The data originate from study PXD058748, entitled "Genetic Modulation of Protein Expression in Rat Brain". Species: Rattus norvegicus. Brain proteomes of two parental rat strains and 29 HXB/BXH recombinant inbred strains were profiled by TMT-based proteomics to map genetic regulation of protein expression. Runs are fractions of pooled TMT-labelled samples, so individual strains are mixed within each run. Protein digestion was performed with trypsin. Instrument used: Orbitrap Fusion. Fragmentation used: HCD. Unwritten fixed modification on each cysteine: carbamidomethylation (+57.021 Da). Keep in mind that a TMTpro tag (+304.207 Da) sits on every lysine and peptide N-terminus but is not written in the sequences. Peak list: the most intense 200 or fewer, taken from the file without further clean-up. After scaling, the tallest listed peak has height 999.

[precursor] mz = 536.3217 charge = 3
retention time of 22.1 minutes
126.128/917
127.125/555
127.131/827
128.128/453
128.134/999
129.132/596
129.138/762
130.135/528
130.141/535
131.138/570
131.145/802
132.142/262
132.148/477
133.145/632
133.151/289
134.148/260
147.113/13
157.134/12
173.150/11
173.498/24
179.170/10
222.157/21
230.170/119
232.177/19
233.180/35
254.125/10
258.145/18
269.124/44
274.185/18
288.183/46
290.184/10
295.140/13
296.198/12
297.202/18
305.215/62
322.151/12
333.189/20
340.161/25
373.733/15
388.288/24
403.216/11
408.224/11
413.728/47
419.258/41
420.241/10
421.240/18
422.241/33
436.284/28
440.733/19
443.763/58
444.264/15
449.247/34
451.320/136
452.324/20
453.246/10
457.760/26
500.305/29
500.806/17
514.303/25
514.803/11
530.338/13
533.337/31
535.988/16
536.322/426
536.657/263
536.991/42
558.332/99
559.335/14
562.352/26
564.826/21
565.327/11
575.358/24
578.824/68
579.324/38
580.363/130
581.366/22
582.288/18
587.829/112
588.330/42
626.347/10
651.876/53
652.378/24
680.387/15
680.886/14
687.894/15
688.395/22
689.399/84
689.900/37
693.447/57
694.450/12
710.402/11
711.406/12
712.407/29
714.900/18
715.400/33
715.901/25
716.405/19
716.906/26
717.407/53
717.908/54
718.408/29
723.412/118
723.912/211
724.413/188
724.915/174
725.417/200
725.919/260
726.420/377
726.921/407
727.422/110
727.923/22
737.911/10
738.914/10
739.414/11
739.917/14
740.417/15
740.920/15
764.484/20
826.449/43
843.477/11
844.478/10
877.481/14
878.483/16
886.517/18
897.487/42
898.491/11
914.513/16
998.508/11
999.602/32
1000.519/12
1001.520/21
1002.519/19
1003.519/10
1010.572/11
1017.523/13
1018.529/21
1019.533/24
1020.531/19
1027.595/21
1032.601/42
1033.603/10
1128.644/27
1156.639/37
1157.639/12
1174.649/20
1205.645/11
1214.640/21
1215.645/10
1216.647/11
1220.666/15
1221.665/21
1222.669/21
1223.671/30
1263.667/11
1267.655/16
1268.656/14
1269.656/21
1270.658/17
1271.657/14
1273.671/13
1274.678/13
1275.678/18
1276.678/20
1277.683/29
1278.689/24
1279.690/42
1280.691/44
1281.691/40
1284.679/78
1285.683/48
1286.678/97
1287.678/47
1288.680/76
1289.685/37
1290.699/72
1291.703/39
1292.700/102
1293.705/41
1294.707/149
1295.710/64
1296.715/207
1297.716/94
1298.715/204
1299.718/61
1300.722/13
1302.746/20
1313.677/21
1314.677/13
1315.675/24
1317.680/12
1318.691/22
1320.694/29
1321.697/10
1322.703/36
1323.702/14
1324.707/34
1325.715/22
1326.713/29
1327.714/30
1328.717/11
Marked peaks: 451.320 = y1 +K; 580.363 = y2 +E; 693.447 = y3 +L; 764.484 = y4 +A; 1032.601 = y7 +PGN; 419.258 = b1 +N; 575.358 = b2 +R; 288.183 = b2++; 843.477 = b5 +PGN; 422.241 = b5++; 914.513 = b6 +A; 457.760 = b6++; 1027.595 = b7 +L; 514.303 = b7++; 1156.639 = b8 +E; 578.824 = b8++; 562.352 = y2-H2O; 558.332 = b2-NH3; 712.407 = b4-NH3; 826.449 = b5-NH3; 413.728 = b5-NH3++; 897.487 = b6-NH3; 449.247 = b6-NH3++; 1010.572 = b7-NH3; 886.517 = a6; 999.602 = a7; 1128.644 = a8; 536.322 = precursor+++; 305.215 = intact tag; 126.128 = tag reporter; 127.125 = tag reporter; 127.131 = tag reporter; 128.128 = tag reporter; 128.134 = tag reporter; 129.132 = tag reporter; 129.138 = tag reporter; 130.135 = tag reporter; 130.141 = tag reporter; 131.138 = tag reporter; 131.145 = tag reporter; 132.142 = tag reporter; 132.148 = tag reporter; 133.145 = tag reporter; 133.151 = tag reporter; 134.148 = tag reporter; 452.324 = y1 M+1; 514.803 = b7++ M+1; 536.657 = precursor+++ M+1; 536.991 = precursor+++ M+2; 559.335 = b2-NH3 M+1; 579.324 = b8++ M+1; 581.366 = y2 M+1; 694.450 = y3 M+1; 844.478 = b5 M+1; 898.491 = b6-NH3 M+1; 1033.603 = y7 M+1; 1157.639 = b8 M+1
ID: NRPGNALEK, probability 99%
Molecular formula: C57[13C]14H121N17[15N]4O20 | Precursor error: -0.9 ppm | Explained intensity: 65% | Observed mass: 1605.943 Da